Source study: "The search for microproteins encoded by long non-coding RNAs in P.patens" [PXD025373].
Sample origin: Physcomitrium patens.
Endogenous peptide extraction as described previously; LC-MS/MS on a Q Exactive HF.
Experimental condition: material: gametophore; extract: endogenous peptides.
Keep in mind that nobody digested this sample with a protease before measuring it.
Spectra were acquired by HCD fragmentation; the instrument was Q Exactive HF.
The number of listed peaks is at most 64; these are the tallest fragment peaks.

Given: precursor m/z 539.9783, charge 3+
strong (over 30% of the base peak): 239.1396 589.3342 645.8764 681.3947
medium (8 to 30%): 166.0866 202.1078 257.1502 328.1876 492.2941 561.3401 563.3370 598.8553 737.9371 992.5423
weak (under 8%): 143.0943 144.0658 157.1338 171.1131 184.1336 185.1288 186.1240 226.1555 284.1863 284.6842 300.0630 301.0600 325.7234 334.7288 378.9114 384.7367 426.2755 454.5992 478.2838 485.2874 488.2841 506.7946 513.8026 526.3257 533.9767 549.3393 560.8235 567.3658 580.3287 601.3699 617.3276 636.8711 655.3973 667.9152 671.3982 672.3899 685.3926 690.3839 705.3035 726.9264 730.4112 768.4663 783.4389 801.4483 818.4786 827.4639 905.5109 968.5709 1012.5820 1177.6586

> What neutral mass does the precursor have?
1616.913 Da = 3 × (m/z − 1.00728).

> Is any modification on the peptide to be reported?
Modified: yes (acetylation on the N-terminus).

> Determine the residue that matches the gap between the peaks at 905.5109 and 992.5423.
Taking the difference yields 87.0314, in agreement with serine (S), residue mass 87.0320.

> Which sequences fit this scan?
(ac)-TIAIGKSSKEPKGLF
Confidence: confident, 99%

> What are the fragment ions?
166.0866: y1, 561.3401: y5, 690.3839: y6, 818.4786: y7, 905.5109: y8, 992.5423: y9, 560.8235: y10++, 1177.6586: y11, 589.3342: y11++, 645.8764: y12++, 681.3947: y13++, 454.5992: y13+++, 737.9371: y14++, 492.2941: y14+++, 144.0658: b1, 257.1502: b2, 328.1876: b3, 726.9264: b14++, 801.4483: y7-NH3, 580.3287: y11-H2O++, 636.8711: y12-H2O++, 672.3899: y13-H2O++, 239.1396: b2-H2O, 533.9767: precursor-H2O+++, 157.1338: internal IA-CO, 171.1131: internal IG, 185.1288: internal IA, 186.1240: internal GK, 226.1555: internal PK